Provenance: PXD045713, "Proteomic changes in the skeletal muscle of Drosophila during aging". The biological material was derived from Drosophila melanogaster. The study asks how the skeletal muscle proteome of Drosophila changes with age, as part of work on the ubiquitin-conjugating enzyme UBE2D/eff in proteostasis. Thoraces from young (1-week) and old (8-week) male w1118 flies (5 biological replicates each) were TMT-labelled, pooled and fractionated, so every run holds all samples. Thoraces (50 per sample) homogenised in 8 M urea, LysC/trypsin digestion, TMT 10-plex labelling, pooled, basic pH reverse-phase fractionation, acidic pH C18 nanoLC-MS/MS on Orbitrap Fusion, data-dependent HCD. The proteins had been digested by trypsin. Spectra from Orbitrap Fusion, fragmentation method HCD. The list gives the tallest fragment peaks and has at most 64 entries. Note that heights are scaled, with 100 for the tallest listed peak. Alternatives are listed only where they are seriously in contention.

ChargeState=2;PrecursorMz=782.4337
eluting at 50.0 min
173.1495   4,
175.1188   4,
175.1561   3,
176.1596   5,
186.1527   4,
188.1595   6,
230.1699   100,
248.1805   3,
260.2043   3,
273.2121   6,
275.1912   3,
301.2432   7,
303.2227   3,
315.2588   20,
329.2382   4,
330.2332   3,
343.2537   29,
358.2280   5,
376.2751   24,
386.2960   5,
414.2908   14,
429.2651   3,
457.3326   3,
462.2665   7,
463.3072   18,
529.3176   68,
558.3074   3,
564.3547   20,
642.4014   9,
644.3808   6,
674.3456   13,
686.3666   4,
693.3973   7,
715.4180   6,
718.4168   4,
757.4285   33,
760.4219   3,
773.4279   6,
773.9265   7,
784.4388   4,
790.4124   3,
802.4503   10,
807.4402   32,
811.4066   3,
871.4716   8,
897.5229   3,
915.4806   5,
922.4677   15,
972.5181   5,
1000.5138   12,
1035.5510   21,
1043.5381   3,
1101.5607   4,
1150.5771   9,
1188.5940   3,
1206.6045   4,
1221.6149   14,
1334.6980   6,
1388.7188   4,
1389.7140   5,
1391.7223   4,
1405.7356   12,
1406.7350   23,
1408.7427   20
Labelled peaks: y1 at 376.2751, y2 at 463.3072, y3 at 564.3547, y4 at 693.3973, y5 at 807.4402, y6 at 922.4677, y7 at 1035.5510, y8 at 1150.5771, y9 at 1221.6149, b1 at 343.2537, b2 at 414.2908, b3 at 529.3176, b4 at 642.4014, b5 at 757.4285, b6 at 871.4716, b7 at 1000.5138, b8 at 1101.5607, b9 at 1188.5940, y5-17 at 790.4124, a1 at 315.2588, a2 at 386.2960, a7 at 972.5181, parent-18(2+) at 773.4279, parent-17(2+) at 773.9265, tag ion at 230.1699
Proposed peptide: [+229.1629]-LADIDNETSK[+229.1629]
Conf.: high
Next best: none in contention
Elemental formula: C61[13C]8H116N14[15N]2O24
Calculated monoisotopic mass: 1562.8557 Da
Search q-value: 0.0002
Organism: Drosophila melanogaster